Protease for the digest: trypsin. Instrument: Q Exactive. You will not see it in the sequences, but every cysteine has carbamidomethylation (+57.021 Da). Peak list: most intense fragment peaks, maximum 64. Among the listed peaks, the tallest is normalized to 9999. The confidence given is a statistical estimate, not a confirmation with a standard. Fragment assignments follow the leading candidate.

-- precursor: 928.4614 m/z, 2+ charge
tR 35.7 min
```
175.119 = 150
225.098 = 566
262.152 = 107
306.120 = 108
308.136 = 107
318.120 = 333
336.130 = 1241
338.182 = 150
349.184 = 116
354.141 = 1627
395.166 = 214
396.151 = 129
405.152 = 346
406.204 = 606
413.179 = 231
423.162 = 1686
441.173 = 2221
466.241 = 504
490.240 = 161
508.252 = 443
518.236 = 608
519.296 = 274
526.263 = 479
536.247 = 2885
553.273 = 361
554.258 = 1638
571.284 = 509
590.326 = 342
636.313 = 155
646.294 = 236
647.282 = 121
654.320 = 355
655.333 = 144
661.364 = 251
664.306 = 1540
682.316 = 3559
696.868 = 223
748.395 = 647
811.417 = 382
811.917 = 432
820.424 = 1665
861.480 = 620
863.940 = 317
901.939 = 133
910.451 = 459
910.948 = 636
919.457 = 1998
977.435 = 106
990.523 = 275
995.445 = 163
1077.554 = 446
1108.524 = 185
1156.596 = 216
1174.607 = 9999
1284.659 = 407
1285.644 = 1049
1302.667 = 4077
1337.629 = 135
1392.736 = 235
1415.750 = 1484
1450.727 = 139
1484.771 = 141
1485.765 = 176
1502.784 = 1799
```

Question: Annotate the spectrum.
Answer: 175.119 y1; 225.098 internal-SH; 262.152 y2; 336.130 b3-18; 338.182 internal-HSI; 349.184 y3; 354.141 b3; 406.204 y4; 413.179 a4; 423.162 b4-18; 441.173 b4; 466.241 internal-HSIQ; 526.263 a5; 536.247 b5-18; 554.258 b5; 590.326 y6; 654.320 a6; 655.333 a6 iso1; 661.364 y7; 664.306 b6-18; 682.316 b6; 748.395 y8; 811.417 y16-18^2; 811.917 y16-17^2; 820.424 y16^2; 861.480 y9; 863.940 y17^2; 919.457 precursor-18^2; 977.435 b9-18; 990.523 y10; 995.445 b9; 1077.554 y11; 1108.524 b10; 1156.596 y12-18; 1174.607 y12; 1284.659 y13-18; 1285.644 y13-17; 1302.667 y13; 1337.629 b13; 1415.750 y14; 1450.727 b14; 1484.771 y15-18; 1485.765 y15-17; 1502.784 y15

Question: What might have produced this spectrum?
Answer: ESHSIQPSELSAALGSSR, 0.99

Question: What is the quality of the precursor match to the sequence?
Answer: Expected m/z 928.4609; deviation +0.6 ppm.